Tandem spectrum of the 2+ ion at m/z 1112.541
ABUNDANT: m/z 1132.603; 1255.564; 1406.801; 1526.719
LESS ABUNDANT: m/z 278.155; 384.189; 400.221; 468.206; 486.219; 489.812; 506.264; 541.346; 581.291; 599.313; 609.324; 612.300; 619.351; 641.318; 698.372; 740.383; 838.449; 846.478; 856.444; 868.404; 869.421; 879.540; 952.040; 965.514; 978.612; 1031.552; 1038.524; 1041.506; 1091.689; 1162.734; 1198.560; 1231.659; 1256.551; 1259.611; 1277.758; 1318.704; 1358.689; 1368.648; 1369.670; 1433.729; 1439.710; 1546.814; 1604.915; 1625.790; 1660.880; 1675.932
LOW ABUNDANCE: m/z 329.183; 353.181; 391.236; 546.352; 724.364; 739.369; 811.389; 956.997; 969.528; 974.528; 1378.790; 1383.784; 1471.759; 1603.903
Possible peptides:
* ELQDIVSALGC(+57.02)GIGSDFDISK | very high
Modifications: carbamidomethylation on C11 | Formula: C95H154N24O35S | Calculated mass: 2223.0729 Da | Intensity explained: 32% | Bond coverage: 12 of 20 | Order taken from the database: E1-D4, G12-I13, F17-K21
Peak assignments:
* 329.183 = int SALG
* 353.181 = b3-H2O
* 468.206 = b4-H2O
* 486.219 = b4
* 581.291 = b5-H2O
* 599.313 = b5
* 609.324 = y5
* 698.372 = b6
* 724.364 = y6
* 811.389 = y7
* 856.444 = b8
* 868.404 = y8
* 969.528 = b9
* 1038.524 = y10
* 1198.560 = y11
* 1255.564 = y12
* 1368.648 = y13
* 1439.710 = y14
* 1526.719 = y15
* 1625.790 = y16
Another precursor seems to contribute: ALVTRPQLVLADEPTANLDSVTGQNIIDLMK (3+, m/z 1112.60): y2 278.155, y3 391.236, y4 506.264, b5 541.346, y5 619.351, y7 846.478, b8 879.540, b9 978.612, y9 1031.552, y10 1132.603, b11 1162.734, b12 1277.758, y12 1318.704, b13 1406.801, y13 1433.729, y14 1546.814, b15 1604.915

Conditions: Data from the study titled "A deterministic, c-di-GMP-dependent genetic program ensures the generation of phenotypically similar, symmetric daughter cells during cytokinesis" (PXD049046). The sample analysed here came from Myxococcus xanthus. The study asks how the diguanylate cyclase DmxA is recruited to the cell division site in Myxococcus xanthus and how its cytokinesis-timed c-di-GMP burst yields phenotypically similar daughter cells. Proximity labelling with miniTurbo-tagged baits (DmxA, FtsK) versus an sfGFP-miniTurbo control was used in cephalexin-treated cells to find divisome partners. Protease: trypsin. Instrument: Orbitrap Exploris 480 (fragmentation by HCD).